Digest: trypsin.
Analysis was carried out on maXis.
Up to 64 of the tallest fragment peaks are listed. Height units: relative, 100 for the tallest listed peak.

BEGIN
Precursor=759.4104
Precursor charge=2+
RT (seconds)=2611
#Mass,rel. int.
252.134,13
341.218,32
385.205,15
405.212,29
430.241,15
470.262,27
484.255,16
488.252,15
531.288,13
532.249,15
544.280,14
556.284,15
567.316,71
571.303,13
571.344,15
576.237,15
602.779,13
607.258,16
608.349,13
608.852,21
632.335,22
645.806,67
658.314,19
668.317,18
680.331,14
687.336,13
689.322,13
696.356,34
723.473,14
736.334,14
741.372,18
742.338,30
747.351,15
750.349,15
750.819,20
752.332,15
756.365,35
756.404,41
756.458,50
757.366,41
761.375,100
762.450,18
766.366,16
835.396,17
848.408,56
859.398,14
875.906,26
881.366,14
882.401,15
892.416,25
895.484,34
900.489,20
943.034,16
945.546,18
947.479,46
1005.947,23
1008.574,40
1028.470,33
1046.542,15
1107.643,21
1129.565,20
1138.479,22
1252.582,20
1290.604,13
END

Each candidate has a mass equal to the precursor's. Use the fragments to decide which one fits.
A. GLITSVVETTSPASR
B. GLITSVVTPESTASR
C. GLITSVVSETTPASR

C
Matched fragment ions of the b and y series: 6 for A, 5 for B and 8 for C.

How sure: 99%
Labelled peaks: y4 = 430.241, y5 = 531.288, y6 = 632.335, y7 = 761.375, y8 = 848.408, y9 = 947.479, y10 = 1046.542, b6 = 571.344